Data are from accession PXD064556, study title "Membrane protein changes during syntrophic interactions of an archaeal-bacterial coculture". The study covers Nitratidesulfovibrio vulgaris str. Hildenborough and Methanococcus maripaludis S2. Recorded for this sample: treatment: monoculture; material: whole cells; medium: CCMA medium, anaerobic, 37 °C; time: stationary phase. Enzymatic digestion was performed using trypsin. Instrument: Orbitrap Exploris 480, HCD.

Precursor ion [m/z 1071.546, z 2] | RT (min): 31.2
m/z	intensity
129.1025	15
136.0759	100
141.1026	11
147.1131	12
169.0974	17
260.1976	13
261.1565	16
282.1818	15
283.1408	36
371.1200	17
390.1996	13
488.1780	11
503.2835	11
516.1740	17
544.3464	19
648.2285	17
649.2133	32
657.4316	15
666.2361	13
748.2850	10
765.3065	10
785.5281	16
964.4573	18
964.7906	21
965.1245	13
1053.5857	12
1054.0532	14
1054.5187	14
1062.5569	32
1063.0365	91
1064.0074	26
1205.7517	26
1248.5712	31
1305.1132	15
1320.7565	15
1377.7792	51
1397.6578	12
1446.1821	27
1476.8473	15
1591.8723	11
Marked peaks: y1 147.1131 | y2 260.1976 | y5 544.3464 | y6 657.4316 | y7 785.5281 | y12 1320.7565 | y13 1377.7792 | y14 1476.8473 | y15 1591.8723 | b6 666.2361 | b7 765.3065 | y1-H2O 129.1025 | b4-NH3 371.1200 | b6-H2O 648.2285 | b6-NH3 649.2133 | b7-NH3 748.2850 | precursor-NH3++ 1063.0365 | imm(Y) 136.0759
Rank 1: QGDSYDVGN(deam)GYTVKIANVLK (likely)
Measured neutral mass: 2141.077 Da